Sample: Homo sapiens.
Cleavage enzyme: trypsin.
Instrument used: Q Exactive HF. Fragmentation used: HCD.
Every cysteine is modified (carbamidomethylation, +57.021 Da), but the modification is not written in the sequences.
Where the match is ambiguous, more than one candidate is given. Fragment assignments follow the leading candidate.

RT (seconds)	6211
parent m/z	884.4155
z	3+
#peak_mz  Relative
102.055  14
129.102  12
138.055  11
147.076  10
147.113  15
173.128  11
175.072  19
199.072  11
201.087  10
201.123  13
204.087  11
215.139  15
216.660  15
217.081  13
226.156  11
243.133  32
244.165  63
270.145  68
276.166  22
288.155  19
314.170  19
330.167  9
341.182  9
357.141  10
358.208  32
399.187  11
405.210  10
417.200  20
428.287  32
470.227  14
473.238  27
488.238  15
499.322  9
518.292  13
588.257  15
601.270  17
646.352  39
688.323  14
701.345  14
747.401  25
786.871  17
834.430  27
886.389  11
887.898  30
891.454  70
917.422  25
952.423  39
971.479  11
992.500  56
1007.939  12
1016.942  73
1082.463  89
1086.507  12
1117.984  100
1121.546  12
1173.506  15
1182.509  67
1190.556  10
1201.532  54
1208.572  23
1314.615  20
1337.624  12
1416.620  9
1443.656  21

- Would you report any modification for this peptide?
  Negative.

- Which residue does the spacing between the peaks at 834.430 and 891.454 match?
  The difference is 57.024, which corresponds to glycine (G), residue mass 57.021.

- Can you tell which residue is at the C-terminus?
  Arginine (R).

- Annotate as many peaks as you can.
  y2 276.166
y3 405.210
y4 518.292
y6 646.352
y7 747.401
y8 834.430
y9 891.454
y10 992.500
y11 1121.546
y12 1208.572
y13 1337.624
b6 688.323
b9 971.479
b10 1086.507
b11 1201.532
b11²⁺ 601.270
b12 1314.615
b13 1443.656
y10-NH3²⁺ 488.238
y12-H2O 1190.556
a2 175.072
a3 288.155
internal-ALE 314.170
internal-ISE 330.167
internal-PSVD 399.187
immonium E 102.055

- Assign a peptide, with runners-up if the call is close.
  SDISERPSVDDIESETGSTGALETR
P(correct): 0.98
Apparently also in the isolation window: SSIEAMEESDRPCEISEIDDNPK (3+), giving y1 147.113, y2 244.165, y3 358.208, b4 417.200, y4 473.238, y6 701.345, y8 917.422